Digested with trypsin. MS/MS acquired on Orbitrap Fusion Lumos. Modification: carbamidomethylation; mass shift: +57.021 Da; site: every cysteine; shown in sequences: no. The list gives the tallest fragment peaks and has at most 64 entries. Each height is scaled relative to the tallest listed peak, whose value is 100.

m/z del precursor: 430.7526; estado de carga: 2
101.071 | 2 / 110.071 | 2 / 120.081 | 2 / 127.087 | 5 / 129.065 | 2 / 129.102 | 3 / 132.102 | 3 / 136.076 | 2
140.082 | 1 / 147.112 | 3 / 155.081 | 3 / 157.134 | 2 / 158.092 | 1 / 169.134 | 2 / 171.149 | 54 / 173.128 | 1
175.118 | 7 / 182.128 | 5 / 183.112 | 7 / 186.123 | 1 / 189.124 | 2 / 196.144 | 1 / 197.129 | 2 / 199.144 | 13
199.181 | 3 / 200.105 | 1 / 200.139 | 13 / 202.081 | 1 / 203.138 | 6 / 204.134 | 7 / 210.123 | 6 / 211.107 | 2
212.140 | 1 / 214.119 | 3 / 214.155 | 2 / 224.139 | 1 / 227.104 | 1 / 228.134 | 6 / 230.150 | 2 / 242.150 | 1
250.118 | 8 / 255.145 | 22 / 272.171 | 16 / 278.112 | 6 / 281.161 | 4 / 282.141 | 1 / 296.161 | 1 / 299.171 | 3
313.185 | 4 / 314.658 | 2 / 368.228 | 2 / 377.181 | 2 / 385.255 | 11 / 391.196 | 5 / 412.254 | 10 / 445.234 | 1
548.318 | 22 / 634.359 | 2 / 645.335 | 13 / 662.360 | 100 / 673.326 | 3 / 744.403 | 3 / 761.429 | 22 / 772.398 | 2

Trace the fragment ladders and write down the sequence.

Charge 2+ and m/z 430.7526 put the neutral mass of the precursor at 859.491 Da.

In the y series, reading runs from the C-terminus and begins at water plus a proton (19.018):
y1 175.118: +156.100 = R
y2 272.171: +97.053 = P
y3 385.255: +113.084 = L/I
y4 548.318: +163.063 = Y
y5 662.360: +114.042 = N
y6 761.429: +99.069 = V
The last y ion falls 99.07 short of MH+, which corresponds to V

We read the b series from the N-terminus, starting from a proton (1.007):
b2 199.144: +198.137 = a mass that would fit V + V
b3 313.185: +114.041 = N

Result: VVNYLPR, 859.492 Da (calculated). The masses do not tell L from I, so that choice is not read from the ladders.

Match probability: 0.99
What each peak is: [(662.36, "y5"), (171.15, "a2"), (255.15, "y2-NH3"), (548.32, "y4"), (761.43, "y6"), (272.17, "y2"), (199.14, "b2"), (645.34, "y5-NH3"), (385.26, "y3"), (250.12, "int NY-CO"), (175.12, "y1"), (278.11, "int NY"), (391.20, "int NYL"), (313.19, "b3"), (214.12, "int VN"), (744.40, "y6-NH3"), (136.08, "Y immonium"), (368.23, "y3-NH3"), (377.18, "int VNY"), (186.12, "int VN-CO"), (158.09, "y1-NH3"), (296.16, "b3-NH3")]